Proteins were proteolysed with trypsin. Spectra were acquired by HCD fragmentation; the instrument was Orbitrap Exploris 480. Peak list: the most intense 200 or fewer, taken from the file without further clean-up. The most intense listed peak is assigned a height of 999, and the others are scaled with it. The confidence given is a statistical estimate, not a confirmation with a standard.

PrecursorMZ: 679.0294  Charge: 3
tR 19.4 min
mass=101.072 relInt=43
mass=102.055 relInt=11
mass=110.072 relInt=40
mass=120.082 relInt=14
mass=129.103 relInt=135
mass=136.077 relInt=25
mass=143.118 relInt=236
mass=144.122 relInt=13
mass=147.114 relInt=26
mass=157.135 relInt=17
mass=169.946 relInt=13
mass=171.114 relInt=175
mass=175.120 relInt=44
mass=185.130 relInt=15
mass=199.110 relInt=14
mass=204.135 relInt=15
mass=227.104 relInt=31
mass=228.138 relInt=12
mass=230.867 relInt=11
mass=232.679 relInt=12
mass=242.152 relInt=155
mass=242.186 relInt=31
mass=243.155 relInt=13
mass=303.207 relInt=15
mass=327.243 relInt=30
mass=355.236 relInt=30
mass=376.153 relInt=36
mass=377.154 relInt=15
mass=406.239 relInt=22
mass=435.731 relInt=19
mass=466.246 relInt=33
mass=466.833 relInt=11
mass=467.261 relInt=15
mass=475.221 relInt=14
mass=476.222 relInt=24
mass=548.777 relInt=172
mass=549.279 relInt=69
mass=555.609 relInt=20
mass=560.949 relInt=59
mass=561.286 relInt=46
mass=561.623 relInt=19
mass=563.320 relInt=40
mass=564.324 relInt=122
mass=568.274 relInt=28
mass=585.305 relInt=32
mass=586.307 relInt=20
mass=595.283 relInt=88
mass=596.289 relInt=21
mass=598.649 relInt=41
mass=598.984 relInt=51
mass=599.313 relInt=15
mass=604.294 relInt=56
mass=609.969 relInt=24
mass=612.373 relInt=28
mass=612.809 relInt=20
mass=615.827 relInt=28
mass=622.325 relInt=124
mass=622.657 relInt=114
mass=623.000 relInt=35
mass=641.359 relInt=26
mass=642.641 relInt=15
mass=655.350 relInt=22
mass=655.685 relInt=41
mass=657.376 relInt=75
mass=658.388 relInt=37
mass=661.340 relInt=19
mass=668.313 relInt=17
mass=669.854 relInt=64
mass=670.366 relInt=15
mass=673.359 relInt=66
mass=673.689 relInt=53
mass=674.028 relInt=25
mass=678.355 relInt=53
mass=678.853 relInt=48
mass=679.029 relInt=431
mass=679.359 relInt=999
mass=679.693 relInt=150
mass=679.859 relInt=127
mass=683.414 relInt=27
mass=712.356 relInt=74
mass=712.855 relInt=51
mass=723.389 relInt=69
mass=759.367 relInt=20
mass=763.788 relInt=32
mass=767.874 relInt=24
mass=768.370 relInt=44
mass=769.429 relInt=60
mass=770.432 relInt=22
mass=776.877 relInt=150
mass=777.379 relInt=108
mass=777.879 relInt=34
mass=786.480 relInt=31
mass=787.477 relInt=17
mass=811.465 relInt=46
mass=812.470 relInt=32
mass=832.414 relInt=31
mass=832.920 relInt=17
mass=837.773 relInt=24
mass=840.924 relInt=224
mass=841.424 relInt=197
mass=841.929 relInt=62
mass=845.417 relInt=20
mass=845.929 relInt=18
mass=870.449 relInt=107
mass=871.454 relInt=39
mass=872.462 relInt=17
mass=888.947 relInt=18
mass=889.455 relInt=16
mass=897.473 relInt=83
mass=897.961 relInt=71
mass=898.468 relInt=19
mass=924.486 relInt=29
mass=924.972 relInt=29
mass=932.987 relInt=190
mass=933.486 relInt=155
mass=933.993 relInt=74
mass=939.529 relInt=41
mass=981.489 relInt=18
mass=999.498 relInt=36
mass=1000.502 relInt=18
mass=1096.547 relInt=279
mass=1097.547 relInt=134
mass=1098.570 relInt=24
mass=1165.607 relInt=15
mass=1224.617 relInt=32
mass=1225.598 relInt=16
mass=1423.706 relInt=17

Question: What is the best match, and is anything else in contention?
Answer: AVALKEAQQPEFKEYQR
Posterior probability: 0.99
Runners-up: n/a

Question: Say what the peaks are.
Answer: y1 = 175.120 | y3 = 466.246 | y4 = 595.283 | y5 = 723.389 | y6 = 870.449 | y6^2 = 435.731 | y7 = 999.498 | y8 = 1096.547 | y8^2 = 548.777 | y9 = 1224.617 | y9^2 = 612.809 | y11 = 1423.706 | y11^2 = 712.356 | y12^2 = 776.877 | y13^2 = 840.924 | y14^2 = 897.473 | y14^3 = 598.649 | y15^2 = 932.987 | y15^3 = 622.325 | y16^3 = 655.350 | b2 = 171.114 | b3 = 242.152 | b4 = 355.236 | b6 = 612.373 | b7 = 683.414 | b8 = 811.465 | b8^2 = 406.239 | b9 = 939.529 | y7-H2O = 981.489 | y9-NH3^2 = 604.294 | y10-NH3^2 = 668.313 | y12-H2O^2 = 767.874 | y12-NH3^2 = 768.370 | y13-NH3^2 = 832.414 | y14-NH3^2 = 888.947 | y15-NH3^2 = 924.486 | a2 = 143.118 | a4 = 327.243 | p-NH3^3 = 673.359 | p^3 = 679.029 | internal AL-CO = 157.135 | internal AL = 185.130 | internal PE-CO = 199.110 | internal PE = 227.104 | internal LK = 242.186 | immonium Q = 101.072 | immonium E = 102.055 | immonium F = 120.082 | immonium Y = 136.077 | a2 iso1 = 144.122 | b3 iso1 = 243.155 | y8^2 iso1 = 549.279 | y4 iso1 = 596.289 | y14^3 iso1 = 598.984 | y14^3 iso2 = 599.313 | y15^3 iso1 = 622.657 | y16^3 iso1 = 655.685 | p-NH3^3 iso1 = 673.689 | p-NH3^3 iso2 = 674.028 | p^3 iso1 = 679.359 | p^3 iso2 = 679.693 | y11^2 iso1 = 712.855 | y12^2 iso1 = 777.379 | y12^2 iso2 = 777.879 | b8 iso1 = 812.470 | y13-NH3^2 iso1 = 832.920 | y13^2 iso1 = 841.424 | y13^2 iso2 = 841.929 | y6 iso1 = 871.454 | y6 iso2 = 872.462 | y14-NH3^2 iso1 = 889.455 | y15^2 iso1 = 933.486 | y15^2 iso2 = 933.993 | y7 iso1 = 1000.502 | y8 iso1 = 1097.547